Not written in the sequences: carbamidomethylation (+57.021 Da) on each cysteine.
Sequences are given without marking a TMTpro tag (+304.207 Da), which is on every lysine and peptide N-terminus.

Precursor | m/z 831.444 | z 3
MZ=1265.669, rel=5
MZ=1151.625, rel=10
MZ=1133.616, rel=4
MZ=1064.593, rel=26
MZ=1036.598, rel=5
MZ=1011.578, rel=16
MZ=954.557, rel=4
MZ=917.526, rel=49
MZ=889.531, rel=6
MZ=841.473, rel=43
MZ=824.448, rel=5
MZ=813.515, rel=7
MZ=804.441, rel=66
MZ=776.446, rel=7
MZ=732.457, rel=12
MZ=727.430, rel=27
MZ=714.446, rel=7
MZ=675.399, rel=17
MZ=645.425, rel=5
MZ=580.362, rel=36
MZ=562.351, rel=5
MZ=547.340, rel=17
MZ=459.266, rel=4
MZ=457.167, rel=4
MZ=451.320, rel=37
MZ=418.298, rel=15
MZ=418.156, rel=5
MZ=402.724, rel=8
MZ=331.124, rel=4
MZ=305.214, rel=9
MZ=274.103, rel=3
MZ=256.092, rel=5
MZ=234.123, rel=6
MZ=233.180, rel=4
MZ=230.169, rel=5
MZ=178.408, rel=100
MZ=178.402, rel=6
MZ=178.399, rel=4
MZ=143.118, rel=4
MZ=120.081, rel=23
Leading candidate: LEQELFSGGN(deam)TGINFEK
ID confidence: 95%
Modifications: deamidation on N10 | Molecular formula: C99[13C]14H176N22[15N]4O36 | Share of listed intensity explained: 71% | Bond coverage: 14 of 16
Fragment matches:
  120.081 F immonium
  256.092 int GN(deam)T-H2O
  274.103 int GN(deam)T
  305.214 tag ion
  331.124 int GGN(deam)T
  418.298 b(1)
  451.320 y(1)
  547.340 b(2)
  562.351 y(2)-H2O
  580.362 y(2)
  675.399 b(3)
  727.430 y(3)
  776.446 a(4)
  804.441 b(4)
  824.448 y(4)-NH3
  841.473 y(4)
  889.531 a(5)
  917.526 b(5)
  954.557 y(5)
  1011.578 y(6)
  1036.598 a(6)
  1064.593 b(6)
  1133.616 b(7)-H2O
  1151.625 b(7)
  1265.669 b(9)

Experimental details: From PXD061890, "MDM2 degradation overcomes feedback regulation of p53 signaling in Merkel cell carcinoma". The material is from Homo sapiens. Digestion protease: trypsin. Fragmentation: HCD; instrument: Orbitrap Fusion Lumos.